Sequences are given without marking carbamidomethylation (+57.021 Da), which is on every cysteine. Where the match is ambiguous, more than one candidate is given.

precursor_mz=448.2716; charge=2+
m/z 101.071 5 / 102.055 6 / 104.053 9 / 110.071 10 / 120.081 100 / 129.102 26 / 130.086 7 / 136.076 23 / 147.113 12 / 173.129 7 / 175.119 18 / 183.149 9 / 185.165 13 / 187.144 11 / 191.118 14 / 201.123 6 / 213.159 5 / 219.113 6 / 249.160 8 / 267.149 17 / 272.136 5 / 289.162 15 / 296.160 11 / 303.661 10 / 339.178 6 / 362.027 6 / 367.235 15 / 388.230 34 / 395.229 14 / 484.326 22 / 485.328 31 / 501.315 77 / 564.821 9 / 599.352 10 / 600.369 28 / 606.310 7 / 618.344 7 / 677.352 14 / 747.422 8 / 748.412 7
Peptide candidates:
* [Gln->pyro-Glu]-QALVLVNR (secure, 99%)
Modifications: cyclisation to pyroglutamate on the N-terminus | Monoisotopic mass: 894.5287 Da | Matched intensity: 30% | Order taken from the database: Q1-L3
Annotated peaks: 501.315 -> y(4); 388.230 -> y(3); 175.119 -> y(1); 367.235 -> a(4); 289.162 -> y(2); 395.229 -> b(4); 296.160 -> b(3); 272.136 -> y(2)-NH3; 101.071 -> Imm-Q

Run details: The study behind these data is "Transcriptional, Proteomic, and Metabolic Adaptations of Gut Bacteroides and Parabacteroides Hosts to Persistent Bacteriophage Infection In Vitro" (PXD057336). Enzyme: trypsin. Instrument: Orbitrap Exploris 480; fragmentation: HCD.